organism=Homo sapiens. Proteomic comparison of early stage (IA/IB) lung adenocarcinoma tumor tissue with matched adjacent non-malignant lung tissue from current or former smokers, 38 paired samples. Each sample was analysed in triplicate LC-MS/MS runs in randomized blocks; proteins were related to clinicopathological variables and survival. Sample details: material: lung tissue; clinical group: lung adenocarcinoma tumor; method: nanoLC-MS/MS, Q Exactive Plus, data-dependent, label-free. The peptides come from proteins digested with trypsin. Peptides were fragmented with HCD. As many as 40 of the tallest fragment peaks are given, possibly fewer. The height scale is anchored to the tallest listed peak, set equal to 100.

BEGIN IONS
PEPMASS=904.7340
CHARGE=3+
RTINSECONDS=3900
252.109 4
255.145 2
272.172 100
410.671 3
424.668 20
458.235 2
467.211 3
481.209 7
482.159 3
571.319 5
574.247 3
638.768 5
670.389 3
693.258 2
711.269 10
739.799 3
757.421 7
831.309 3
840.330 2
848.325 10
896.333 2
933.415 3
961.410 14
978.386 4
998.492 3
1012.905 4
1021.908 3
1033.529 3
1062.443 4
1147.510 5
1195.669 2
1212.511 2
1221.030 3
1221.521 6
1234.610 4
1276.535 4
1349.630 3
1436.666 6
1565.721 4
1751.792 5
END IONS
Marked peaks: 272.172 y(2) +PR, 458.235 y(4) +AD, 571.319 y(5) +I, 670.389 y(6) +V, 757.421 y(7) +S, 1033.529 y(9) +EF, 1234.610 y(11) +SN, 1349.630 y(12) +D, 1436.666 y(13) +S, 1565.721 y(14) +E, 1751.792 y(15) +W, 252.109 b(2) +HN, 482.159 b(4) +N(deam)D, 711.269 b(6) +TQ, 848.325 b(7) +H, 424.668 b(7) 2+, 961.410 b(8) +I, 481.209 b(8) 2+, 574.247 b(9) 2+ +W, 1276.535 b(10) +E, 638.768 b(10) 2+, 739.799 b(12) 2+ +SD, 840.330 b(14) 2+ +SN, 978.386 b(16) 2+ +EF, 1021.908 b(17) 2+ +S, 255.145 y(2)-NH3, 693.258 b(6)-H2O, 831.309 b(7)-NH3, 1012.905 b(17)-H2O 2+, 1062.443 b(18)-H2O 2+, 1212.511 b(21)-NH3 2+, 933.415 a(8)
Candidate sequences:
  HNN(deam)DTQHIWESDSNEFSVIADPR, probability 90%
  HNNDTQ(deam)HIWESDSNEFSVIADPR, probability 5%
  HN(deam)NDTQHIWESDSNEFSVIADPR, probability 5%
The peaks do not settle the modification site.
Modified residues: deamidation on N3
Precursor error: -1.7 ppm
Matched intensity: 90%
Cleavages seen: 15 of 22
Protein: Endoplasmin (HSP90B1, P14625)
Location: 215-237
Species: Homo sapiens
Observed mass: 2711.180 Da
Residues whose order the peaks leave open: H1-N2, N3-D4, T5-Q6, S13-N14, E15-F16, A20-D21, P22-R23